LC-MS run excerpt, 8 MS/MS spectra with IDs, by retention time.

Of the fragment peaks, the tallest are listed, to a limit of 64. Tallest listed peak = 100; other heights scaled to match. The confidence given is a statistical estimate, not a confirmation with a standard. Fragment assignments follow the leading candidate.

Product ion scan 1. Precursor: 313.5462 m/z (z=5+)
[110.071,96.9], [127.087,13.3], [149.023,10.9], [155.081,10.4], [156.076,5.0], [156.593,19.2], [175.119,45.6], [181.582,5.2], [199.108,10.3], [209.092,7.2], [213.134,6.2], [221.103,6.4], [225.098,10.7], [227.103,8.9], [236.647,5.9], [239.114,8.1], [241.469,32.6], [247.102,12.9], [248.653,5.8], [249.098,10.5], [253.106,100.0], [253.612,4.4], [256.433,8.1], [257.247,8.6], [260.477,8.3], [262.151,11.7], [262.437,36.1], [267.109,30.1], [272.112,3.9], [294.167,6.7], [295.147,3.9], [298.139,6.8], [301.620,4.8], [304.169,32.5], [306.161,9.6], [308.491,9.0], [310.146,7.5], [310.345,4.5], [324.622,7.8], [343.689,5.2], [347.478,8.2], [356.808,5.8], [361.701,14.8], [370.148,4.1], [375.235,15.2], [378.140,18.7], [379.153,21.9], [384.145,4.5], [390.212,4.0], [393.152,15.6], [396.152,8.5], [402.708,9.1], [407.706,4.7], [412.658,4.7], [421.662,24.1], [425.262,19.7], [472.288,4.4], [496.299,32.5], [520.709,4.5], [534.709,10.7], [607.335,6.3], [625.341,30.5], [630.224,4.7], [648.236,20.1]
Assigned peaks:
- 110.071: immonium H
- 175.119: y1
- 262.437: b6 3+
- 241.469: y6 3+
- 304.169: y5-H2O 2+
- 496.299: y4
- 625.341: y5
- 267.109: b2
- 421.662: b7 2+
- 648.236: b5
- 425.262: y3
- 156.593: y2 2+
- 378.140: b3-H2O
- 393.152: b6 2+
- 361.701: y6 2+
- 127.087: int GP-CO
- 534.709: b9 2+
- 249.098: b2-H2O
- 155.081: int GP
- 199.108: int PE-CO
- 306.161: y8 3+
- 227.103: int PE
- 396.152: b3
- 260.477: y7 3+
- 239.114: a2
- 324.622: b5 2+
- 209.092: int PE-H2O
- 298.139: int PEA
- 294.167: y2-H2O
- 607.335: y5-H2O
- 213.134: y3 2+
- 248.653: y4 2+
- 356.808: b9 3+
- 412.658: b7-H2O 2+
- 630.224: b5-H2O
- 384.145: b6-H2O 2+
- 390.212: y7 2+
- 295.147: y2-NH3
Interpretation: HEEHDHGPEALHR
Match confidence: very high
Other possibilities: none close

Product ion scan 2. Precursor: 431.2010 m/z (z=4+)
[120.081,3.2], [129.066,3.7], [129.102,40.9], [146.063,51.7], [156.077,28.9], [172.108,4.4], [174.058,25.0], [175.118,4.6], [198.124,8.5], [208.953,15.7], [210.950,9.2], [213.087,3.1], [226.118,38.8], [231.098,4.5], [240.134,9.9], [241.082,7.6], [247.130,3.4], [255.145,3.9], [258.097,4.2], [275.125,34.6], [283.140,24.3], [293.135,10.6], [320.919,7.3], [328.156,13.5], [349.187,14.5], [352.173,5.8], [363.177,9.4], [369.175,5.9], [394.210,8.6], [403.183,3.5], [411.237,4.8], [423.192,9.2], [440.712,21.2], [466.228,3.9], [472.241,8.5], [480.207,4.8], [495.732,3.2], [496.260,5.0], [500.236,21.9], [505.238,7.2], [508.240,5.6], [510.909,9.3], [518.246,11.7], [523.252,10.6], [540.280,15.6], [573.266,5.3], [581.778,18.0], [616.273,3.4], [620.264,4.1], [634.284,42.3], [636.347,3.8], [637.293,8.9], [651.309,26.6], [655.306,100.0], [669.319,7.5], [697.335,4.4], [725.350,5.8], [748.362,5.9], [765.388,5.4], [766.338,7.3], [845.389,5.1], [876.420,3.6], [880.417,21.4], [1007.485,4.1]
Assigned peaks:
- 655.306: y5
- 146.063: a1
- 275.125: y2-H2O
- 156.077: y1
- 174.058: b1
- 283.140: int PGQ
- 500.236: int PQHH
- 880.417: y7
- 440.712: y7 2+
- 581.778: y10 2+
- 328.156: y5 2+
- 293.135: y2
- 363.177: int PQH
- 766.338: y6-NH3
- 725.350: int PQPQHH
- 573.266: y10-NH3 2+
- 411.237: int KPGQ
- 403.183: int QHH
Interpretation: (ac)-MEEKPGQPQPQHHH
Match confidence: high
Other possibilities: none close

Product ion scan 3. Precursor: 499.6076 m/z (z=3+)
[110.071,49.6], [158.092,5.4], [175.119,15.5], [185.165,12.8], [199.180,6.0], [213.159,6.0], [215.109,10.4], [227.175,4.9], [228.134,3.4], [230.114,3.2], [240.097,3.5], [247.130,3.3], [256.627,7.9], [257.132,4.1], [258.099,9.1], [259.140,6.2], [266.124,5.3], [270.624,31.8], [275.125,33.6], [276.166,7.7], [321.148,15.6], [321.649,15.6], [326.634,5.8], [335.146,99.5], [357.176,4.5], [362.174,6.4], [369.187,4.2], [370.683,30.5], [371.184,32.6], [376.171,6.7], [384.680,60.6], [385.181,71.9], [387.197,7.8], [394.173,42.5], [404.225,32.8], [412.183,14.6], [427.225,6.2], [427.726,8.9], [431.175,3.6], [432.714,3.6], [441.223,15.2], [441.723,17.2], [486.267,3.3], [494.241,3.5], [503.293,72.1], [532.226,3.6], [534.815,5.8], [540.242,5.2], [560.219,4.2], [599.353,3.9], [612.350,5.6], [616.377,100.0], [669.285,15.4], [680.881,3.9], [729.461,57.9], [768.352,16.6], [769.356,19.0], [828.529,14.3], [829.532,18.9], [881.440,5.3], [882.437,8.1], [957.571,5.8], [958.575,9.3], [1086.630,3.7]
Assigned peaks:
- 616.377: y5
- 335.146: b5 2+
- 503.293: y4
- 384.680: b6 2+
- 729.461: y6
- 110.071: immonium H
- 394.173: b3-H2O
- 275.125: b2
- 404.225: y3
- 270.624: b4 2+
- 768.352: b6
- 175.119: y1
- 669.285: b5
- 441.223: b7 2+
- 412.183: b3
- 828.529: y7
- 185.165: int VI-CO
- 387.197: y3-NH3
- 276.166: y2
- 376.171: b6-NH3 2+
- 259.140: y2-NH3
- 213.159: int VI
- 199.180: int IL-CO
- 957.571: y8
- 326.634: b5-NH3 2+
- 158.092: y1-NH3
- 881.440: b7
- 266.124: int HQ
- 540.242: b4
- 227.175: int IL
- 357.176: int QEV
- 599.353: y5-NH3
- 532.226: int HHQE
- 228.134: int VQ
- 486.267: y4-NH3
- 247.130: a2
- 230.114: int QT
Interpretation: HHHQEVILVQTR
Match confidence: very high
Other possibilities: none close

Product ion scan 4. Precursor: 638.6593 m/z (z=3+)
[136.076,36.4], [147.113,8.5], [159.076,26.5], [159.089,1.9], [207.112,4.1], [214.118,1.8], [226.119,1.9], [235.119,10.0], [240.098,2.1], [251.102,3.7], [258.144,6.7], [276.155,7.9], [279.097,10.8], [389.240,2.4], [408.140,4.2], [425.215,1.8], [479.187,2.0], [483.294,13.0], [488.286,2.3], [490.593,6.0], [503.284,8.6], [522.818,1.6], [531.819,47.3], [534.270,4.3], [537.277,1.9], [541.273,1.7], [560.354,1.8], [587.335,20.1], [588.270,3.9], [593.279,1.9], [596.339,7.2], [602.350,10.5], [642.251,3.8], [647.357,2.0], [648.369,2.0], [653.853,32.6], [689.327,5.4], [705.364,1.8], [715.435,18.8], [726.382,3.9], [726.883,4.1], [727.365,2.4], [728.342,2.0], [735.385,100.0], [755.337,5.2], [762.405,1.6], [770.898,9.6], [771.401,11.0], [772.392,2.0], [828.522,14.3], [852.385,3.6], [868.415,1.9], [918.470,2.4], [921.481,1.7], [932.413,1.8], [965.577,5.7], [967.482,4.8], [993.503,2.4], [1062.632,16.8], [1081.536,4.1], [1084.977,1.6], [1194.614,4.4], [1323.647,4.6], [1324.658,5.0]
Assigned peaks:
- 735.385: y12 2+
- 531.819: y9 2+
- 136.076: immonium Y
- 653.853: y11 2+
- 159.076: int SA
- 587.335: y10-H2O 2+
- 715.435: y6
- 1062.632: y9
- 828.522: y7
- 483.294: y8 2+
- 771.401: y13 2+ 13C
- 279.097: int YD
- 602.350: y5
- 235.119: int PH
- 770.898: y13 2+
- 503.284: y4
- 147.113: y1
- 276.155: y2
- 596.339: y10 2+
- 258.144: y2-H2O
- 965.577: y8
- 408.140: int YDE
- 726.883: y12-H2O 2+ 13C
- 726.382: y12-H2O 2+
- 251.102: int YD-CO
- 389.240: y3
- 479.187: int DEPH
- 214.118: int VN
- 560.354: int PHLLV
- 522.818: y9-H2O 2+
Interpretation: (carb)-SRSAYDEPHLLVNIEK
Match confidence: high
Other possibilities: none close

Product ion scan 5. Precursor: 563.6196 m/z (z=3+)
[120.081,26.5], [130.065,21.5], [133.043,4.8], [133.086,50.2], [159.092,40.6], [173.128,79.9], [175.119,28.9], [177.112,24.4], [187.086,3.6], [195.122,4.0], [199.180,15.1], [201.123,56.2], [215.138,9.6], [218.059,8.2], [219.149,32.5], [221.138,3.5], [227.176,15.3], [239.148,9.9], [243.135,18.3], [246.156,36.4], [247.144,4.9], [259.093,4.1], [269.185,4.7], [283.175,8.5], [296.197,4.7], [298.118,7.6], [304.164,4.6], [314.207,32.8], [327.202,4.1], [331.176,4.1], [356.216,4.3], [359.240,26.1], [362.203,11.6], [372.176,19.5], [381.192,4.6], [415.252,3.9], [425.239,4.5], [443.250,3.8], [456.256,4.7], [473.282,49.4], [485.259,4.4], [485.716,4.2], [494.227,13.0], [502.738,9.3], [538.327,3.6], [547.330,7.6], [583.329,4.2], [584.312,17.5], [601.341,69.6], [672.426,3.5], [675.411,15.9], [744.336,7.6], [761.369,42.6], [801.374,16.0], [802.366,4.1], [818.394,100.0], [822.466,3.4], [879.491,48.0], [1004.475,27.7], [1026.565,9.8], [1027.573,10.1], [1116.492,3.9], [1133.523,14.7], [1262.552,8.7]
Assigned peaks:
- 818.394: y7
- 173.128: a2
- 601.341: y5
- 201.123: b2
- 473.282: y4
- 761.369: y6
- 159.092: immonium W
- 246.156: y2
- 314.207: b3
- 175.119: y1
- 1004.475: y8
- 359.240: y3
- 372.176: int LEE
- 243.135: int LE
- 584.312: y5-NH3
- 801.374: y7-NH3
- 227.176: int LI
- 199.180: int LI-CO
- 1133.523: y9
- 494.227: y8-NH3 2+
- 215.138: int LE-CO
- 502.738: y8 2+
- 1262.552: y10
- 218.059: int GC(cam)
- 133.043: immonium C(cam)
- 456.256: y4-NH3
- 296.197: b3-H2O
- 381.192: y6 2+
- 485.259: int ILEE
- 356.216: int ILE
- 259.093: int EE
- 1116.492: y9-NH3
- 538.327: b5-H2O
Interpretation: SLILEEWGC(cam)QNLAR
Match confidence: very high
Other possibilities: none close

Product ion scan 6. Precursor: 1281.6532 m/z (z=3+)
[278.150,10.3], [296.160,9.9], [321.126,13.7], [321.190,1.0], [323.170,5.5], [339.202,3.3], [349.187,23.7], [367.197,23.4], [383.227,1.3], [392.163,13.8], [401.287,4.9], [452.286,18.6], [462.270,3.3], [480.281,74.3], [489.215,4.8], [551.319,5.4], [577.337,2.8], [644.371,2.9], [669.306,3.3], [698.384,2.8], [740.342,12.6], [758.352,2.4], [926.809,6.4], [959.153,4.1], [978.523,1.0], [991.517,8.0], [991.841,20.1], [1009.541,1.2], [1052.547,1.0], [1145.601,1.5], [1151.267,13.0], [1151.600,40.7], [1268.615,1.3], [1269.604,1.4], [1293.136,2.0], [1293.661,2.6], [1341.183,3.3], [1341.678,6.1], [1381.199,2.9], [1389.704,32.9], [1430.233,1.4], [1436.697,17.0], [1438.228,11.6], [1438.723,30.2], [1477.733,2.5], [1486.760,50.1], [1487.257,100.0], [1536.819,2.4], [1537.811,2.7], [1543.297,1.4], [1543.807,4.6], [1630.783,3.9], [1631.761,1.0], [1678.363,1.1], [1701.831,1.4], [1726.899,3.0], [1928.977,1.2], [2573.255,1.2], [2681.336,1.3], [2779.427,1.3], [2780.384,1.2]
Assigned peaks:
- 1487.257: y29 2+ 13C
- 480.281: int PPTAL
- 1486.760: y29 2+
- 1151.600: y34 3+ 13C
- 1389.704: y27 2+
- 1438.723: y28 2+ 13C
- 367.197: int APPT
- 1436.697: y13
- 392.163: b3
- 321.126: b2
- 1151.267: y34 3+
- 740.342: b7-H2O
- 1438.228: y28 2+
- 278.150: int PPT-H2O
- 296.160: int PPT
- 1341.678: y26 2+ 13C
- 401.287: y3
- 489.215: b4
- 1543.807: y30 2+ 13C
- 1630.783: y15
- 1341.183: y26 2+
- 669.306: b6-H2O
- 644.371: y5
- 1381.199: y27-NH3 2+
- 577.337: int PPTALP
- 1477.733: y29-H2O 2+
- 758.352: b7
- 1701.831: y16
- 1543.297: y30 2+
- 2681.336: y26
- 383.227: int PTAL
- 1268.615: y11
Interpretation: (ac)-MFAPPTALPPPPPLTSGSLQVAGHPAGSTYSEQDILR
Match confidence: high
Other possibilities: none close

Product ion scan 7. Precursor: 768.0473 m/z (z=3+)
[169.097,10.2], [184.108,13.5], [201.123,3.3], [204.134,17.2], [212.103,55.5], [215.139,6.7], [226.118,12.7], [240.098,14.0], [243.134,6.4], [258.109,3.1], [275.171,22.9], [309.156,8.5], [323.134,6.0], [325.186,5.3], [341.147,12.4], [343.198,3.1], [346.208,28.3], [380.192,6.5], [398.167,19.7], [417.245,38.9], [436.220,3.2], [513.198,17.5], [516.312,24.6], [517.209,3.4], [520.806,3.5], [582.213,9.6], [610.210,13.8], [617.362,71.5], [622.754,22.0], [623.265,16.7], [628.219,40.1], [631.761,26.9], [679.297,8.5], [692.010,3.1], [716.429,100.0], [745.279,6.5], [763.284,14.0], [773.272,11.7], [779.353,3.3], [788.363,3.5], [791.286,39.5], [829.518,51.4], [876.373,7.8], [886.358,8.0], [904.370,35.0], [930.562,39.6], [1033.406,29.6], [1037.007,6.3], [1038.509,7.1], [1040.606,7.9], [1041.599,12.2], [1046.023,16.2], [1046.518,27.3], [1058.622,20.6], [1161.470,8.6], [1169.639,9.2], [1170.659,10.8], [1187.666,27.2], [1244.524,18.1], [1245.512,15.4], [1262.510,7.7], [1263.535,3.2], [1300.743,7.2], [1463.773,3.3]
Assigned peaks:
- 716.429: y8
- 617.362: y7
- 212.103: b2
- 829.518: y9
- 930.562: y10
- 417.245: y5
- 346.208: y4
- 1046.518: y21 2+ 13C
- 1187.666: y12
- 516.312: y6
- 275.171: y3
- 1058.622: y11
- 398.167: int PAGGD
- 513.198: int PAGGDD
- 204.134: y2
- 1046.023: y21 2+
- 240.098: int EQ-H2O
- 184.108: a2
- 226.118: int PAG
- 1041.599: y11-NH3
- 169.097: int AP
- 309.156: b3
- 1040.606: y11-H2O
- 1300.743: y13
- 215.139: int TL
- 380.192: b4
- 243.134: int IE
- 1037.007: y21-H2O 2+
- 325.186: int QTL-H2O
- 520.806: y11-H2O 2+
- 201.123: int VT
- 343.198: int QTL
- 258.109: int EQ
Interpretation: (carb)-PAPAGGDDDYIEQTLVTVAAAGK
Match confidence: very high
Other possibilities: none close

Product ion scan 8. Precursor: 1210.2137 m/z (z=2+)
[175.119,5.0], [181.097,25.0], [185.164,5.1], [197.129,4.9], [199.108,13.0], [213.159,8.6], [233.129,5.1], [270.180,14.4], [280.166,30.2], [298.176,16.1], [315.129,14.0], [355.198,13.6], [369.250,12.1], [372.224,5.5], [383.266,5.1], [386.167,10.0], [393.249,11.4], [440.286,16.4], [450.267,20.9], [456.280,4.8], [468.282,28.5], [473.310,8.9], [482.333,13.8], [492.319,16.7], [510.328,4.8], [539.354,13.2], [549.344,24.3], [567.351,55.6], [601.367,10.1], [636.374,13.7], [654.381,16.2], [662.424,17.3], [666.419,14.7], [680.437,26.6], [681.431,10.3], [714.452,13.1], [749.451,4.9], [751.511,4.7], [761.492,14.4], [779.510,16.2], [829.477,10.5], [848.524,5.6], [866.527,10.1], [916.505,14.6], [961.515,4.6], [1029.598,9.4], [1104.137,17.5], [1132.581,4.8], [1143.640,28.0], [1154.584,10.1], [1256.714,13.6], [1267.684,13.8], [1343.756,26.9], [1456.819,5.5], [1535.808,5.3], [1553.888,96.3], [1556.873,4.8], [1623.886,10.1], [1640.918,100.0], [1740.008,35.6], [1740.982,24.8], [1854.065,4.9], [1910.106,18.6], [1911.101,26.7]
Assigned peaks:
- 1640.918: y15
- 1553.888: y14
- 567.351: b6
- 1740.008: y16
- 280.166: int PTV-H2O
- 468.282: int PTVGL
- 1143.640: y10
- 1343.756: y12
- 1911.101: y18 13C
- 680.437: b7
- 181.097: int PT-H2O
- 549.344: b6-H2O
- 1910.106: y18
- 1104.137: y21 2+
- 662.424: b7-H2O
- 492.319: b5-H2O
- 779.510: b8
- 298.176: int PTV
- 916.505: y8
- 270.180: int VGL
- 761.492: b8-H2O
- 482.333: a5
- 355.198: int PTVG
- 1256.714: y11
- 539.354: a6
- 714.452: y6
- 199.108: int PT
- 369.250: int VGLV
- 393.249: b4-H2O
- 829.477: y7
- 601.367: y5
- 1623.886: y15-NH3
- 866.527: b9
- 1029.598: y9
- 473.310: y4
- 213.159: b2
- 848.524: b9-H2O
- 1456.819: y13
- 185.164: a2
- 456.280: y4-NH3
- 510.328: b5
- 751.511: a8
Interpretation: VLPTVGLVSPISINLSDIQNVLK
Match confidence: very high
Other possibilities: none close

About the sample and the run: Sample: Homo sapiens. Fragmentation was carried out by HCD.